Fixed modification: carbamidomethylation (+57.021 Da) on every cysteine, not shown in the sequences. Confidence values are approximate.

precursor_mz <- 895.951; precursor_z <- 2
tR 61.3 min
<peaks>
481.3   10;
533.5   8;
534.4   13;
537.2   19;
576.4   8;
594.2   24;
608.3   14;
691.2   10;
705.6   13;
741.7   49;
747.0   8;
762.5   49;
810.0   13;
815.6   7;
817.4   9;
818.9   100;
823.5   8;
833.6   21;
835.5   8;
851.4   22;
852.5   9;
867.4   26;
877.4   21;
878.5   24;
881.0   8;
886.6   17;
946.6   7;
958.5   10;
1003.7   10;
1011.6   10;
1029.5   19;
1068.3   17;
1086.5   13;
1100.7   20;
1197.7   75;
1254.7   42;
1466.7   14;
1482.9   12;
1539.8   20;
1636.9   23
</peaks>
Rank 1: GPPGPMGPPGLAGPPGESGR[Label:13C(6)]
Reliability: 99%
Close rivals: n/a
PTMs: a heavy SILAC label on R20 | Monoisotopic mass: 1789.8877 Da | Explained intensity: 79% | Bonds covered: 14 of 19 | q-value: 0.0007 | Taxon: Mus musculus
Assignments: 537.2 b6, 576.4 b7-H2O, 594.2 b7, 608.3 y6, 691.2 b8, 705.6 y7, 741.7 y16++, 762.5 y8, 810.0 y18-H2O++, 815.6 y9-H2O, 817.4 a10, 818.9 y18++, 833.6 y9, 867.4 y19++, 946.6 y10, 958.5 b11, 1003.7 y11, 1011.6 b12-H2O, 1029.5 b12, 1086.5 b13, 1100.7 y12, 1197.7 y13, 1254.7 y14, 1466.7 b17, 1482.9 y16, 1539.8 y17, 1636.9 y18

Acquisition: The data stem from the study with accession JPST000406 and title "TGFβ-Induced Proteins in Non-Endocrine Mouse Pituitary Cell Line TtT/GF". The sample is from Mus musculus. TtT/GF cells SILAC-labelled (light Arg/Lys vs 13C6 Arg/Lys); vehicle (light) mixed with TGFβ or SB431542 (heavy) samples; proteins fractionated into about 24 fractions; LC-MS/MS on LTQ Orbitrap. Cleaved with trypsin. Instrument = LTQ Orbitrap. Fragment masses are of low resolution, good to about 0.5 m/z.